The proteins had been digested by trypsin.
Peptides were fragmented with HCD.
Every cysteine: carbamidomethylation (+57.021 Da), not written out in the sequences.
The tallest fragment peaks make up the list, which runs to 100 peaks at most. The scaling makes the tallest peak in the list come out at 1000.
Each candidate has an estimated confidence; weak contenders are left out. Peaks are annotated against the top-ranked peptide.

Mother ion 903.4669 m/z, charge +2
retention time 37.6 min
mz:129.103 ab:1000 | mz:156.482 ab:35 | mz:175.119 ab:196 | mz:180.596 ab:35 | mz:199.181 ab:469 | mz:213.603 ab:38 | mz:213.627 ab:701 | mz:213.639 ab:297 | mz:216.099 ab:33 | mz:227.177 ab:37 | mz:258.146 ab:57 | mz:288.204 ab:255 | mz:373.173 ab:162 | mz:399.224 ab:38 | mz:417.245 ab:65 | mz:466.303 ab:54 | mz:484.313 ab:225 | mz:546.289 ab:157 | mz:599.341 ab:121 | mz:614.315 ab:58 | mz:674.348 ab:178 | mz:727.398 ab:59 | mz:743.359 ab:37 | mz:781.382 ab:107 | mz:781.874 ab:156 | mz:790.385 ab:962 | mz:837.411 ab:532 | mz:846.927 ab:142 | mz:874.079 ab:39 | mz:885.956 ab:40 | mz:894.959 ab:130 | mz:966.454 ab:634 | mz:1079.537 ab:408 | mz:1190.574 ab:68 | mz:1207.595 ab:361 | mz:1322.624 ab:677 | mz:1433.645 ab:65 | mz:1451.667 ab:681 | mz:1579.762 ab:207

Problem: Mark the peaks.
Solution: 175.119 -> y1, 288.204 -> y2, 417.245 -> y3, 546.289 -> y4, 674.348 -> y5, 837.411 -> y6, 966.454 -> y7, 1079.537 -> y8, 1207.595 -> y9, 1322.624 -> y10, 1451.667 -> y11, 1579.762 -> y12, 790.385 -> y12++, 846.927 -> y13++, 227.177 -> b2, 484.313 -> b4, 599.341 -> b5, 727.398 -> b6, 1190.574 -> y9-NH3, 1433.645 -> y11-H2O, 781.382 -> y12-H2O++, 781.874 -> y12-NH3++, 466.303 -> b4-H2O, 199.181 -> a2, 894.959 -> prec-NH3++, 258.146 -> internal KE, 373.173 -> internal KED

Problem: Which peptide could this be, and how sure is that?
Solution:
- LIKEDQLEYQEELR | 0.99